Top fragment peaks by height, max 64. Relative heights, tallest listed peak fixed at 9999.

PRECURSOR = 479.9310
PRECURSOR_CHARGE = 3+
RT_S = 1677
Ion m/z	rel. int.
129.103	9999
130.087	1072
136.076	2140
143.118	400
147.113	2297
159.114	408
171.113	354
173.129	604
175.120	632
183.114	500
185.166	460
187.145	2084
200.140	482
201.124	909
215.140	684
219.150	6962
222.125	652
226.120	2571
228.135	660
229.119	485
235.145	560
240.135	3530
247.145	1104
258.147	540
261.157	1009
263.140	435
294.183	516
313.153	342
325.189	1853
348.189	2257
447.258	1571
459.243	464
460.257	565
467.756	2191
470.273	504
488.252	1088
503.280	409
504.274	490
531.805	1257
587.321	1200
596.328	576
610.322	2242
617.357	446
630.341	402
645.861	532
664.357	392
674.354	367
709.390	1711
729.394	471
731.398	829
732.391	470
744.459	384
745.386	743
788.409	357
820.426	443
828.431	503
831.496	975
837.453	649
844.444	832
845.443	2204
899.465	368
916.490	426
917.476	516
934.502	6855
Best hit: FVEKPQVYVSNK [high]
Elemental formula: C67H104N16O19; Monoisotopic mass: 1436.7664 Da; Error: +3.3 ppm; Matched intensity: 77%; Bonds covered: 11 of 11; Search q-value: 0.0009; Stretches of unproven order: none
Peak annotations:
- y1-H2O, 129.103
- y1-NH3, 130.087
- imm. Y, 136.076
- y1, 147.113
- QV-CO internal, 200.140
- VE-CO internal, 201.124
- a2, 219.150
- PQ internal, 226.120
- QV internal, 228.135
- VE internal, 229.119
- VY-CO internal, 235.145
- EK-H2O internal, 240.135
- b2, 247.145
- EK internal, 258.147
- y2, 261.157
- VY internal, 263.140
- PQV internal, 325.189
- y3, 348.189
- y4, 447.258
- y8-NH3++, 459.243
- y8++, 467.756
- PQVY internal, 488.252
- y9++, 531.805
- y10-H2O++, 587.321
- y10++, 596.328
- y5, 610.322
- y11++, 645.861
- PQVYVS internal, 674.354
- y6, 709.390
- b6, 729.394
- y7-NH3, 820.426
- y7, 837.453
- y8-H2O, 916.490
- y8-NH3, 917.476
- y8, 934.502

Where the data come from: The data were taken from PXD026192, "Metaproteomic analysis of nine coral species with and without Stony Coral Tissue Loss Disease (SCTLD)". The sample: organism: Pseudodiploria strigosa; material: coral nubbin (tissue with skeleton). Digestion protease: trypsin. Spectra from Orbitrap Fusion Lumos.